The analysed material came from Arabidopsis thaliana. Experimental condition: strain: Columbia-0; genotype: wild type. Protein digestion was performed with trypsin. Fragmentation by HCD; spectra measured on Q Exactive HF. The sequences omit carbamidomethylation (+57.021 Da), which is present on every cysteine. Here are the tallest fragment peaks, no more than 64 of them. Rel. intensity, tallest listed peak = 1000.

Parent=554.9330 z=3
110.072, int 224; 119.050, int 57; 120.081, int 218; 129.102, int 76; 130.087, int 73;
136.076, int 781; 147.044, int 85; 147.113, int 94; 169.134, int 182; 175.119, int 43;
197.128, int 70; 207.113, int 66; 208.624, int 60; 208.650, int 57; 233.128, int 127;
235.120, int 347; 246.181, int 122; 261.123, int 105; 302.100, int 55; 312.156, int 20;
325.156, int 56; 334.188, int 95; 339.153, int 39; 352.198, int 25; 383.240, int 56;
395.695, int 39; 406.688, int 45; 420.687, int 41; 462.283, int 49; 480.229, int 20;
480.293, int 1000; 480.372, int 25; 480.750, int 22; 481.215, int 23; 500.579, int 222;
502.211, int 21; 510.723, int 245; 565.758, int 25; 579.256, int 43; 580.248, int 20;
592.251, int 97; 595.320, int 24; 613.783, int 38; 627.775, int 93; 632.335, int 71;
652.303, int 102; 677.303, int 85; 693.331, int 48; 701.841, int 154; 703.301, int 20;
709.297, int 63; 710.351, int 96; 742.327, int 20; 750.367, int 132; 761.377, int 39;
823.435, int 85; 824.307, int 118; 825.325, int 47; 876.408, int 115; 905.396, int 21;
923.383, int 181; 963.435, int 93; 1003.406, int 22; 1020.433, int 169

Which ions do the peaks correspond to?
147.11,y1+ +K
246.18,y2+ +V
383.24,y3+ +H
480.29,y4+ +P
595.32,y5+ +D
710.35,y6+ +D
823.44,y7+ +L
480.75,y8++ +H
652.30,y11++ +DNN
701.84,y12++ +V
750.37,y13++ +P
500.58,y13+++
261.12,b2+ +YP
703.30,b6+
420.69,b7++ +H
592.25,b10++ +LDD
709.30,b12++ +PH
129.10,y1-H2O+
130.09,y1-NH3+
462.28,y4-H2O+
693.33,y6-NH3+
233.13,a2+
169.13,int. PV-CO
197.13,int. PV
235.12,int. PH
312.16,int. PVD
334.19,int. PHV
677.30,int. PVDNNH
110.07,Imm-H
136.08,Imm-Y

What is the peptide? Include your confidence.
YPVDNNHLDDPHVK (99%)
Likely co-fragmented peptide: FSDESEQIR/2 at m/z 555.76, with y1+ 175.12, y5+ 632.34, y6+ 761.38, y7+ 876.41, y8+ 963.44